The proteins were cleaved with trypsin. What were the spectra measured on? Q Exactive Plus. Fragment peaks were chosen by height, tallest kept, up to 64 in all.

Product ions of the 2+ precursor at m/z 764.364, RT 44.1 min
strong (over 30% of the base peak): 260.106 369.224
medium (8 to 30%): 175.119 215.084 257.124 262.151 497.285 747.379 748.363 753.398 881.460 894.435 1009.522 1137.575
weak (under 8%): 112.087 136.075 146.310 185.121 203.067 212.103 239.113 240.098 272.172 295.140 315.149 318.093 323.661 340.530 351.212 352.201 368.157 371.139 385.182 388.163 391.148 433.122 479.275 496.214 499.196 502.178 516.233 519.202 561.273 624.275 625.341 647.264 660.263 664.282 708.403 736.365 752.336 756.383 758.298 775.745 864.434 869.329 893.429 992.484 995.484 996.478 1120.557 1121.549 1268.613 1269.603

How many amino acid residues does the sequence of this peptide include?
13 residues in total.

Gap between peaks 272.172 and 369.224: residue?
Observed difference: 97.052. Matching residue: proline (P). Residue mass: 97.053.

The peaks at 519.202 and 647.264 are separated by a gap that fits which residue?
The residue matching the gap of 128.062 is glutamine (Q), residue mass 128.059.

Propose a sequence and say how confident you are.
  GAMMQQQQQQPPR	99%

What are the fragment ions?
369.224 = y3 | 260.106 = b3 | 1009.522 = y8 | 1137.575 = y9 | 497.285 = y4 | 753.398 = y6 | 175.119 = y1 | 881.460 = y7 | 257.124 = internal-QQ | 625.341 = y5 | 272.172 = y2 | 391.148 = b4 | 736.365 = y6-17 | 519.202 = b5 | 1120.557 = y9-17 | 351.212 = y3-18 | 1268.613 = y10 | 385.182 = internal-QQQ | 352.201 = y3-17 | 864.434 = y7-17 | 992.484 = y8-17 | 388.163 = internal-MQQ | 502.178 = b5-17 | 758.298 = b7-17 | 479.275 = y4-18 | 647.264 = b6 | 112.087 = immonium R-17

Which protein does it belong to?
AT5G14540 protein (At5g14540, B9DHK3), residues 529 to 541; it is shared, with other genes numbering 2.

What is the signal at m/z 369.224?
m/z 369.224 is identified as y3, representing the last 3 residues (PPR), charge 1+.

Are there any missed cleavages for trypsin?
No missed cleavages.

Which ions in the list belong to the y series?
y1, y2, y3, y4, y5, y6, y7, y8, y9 and y10.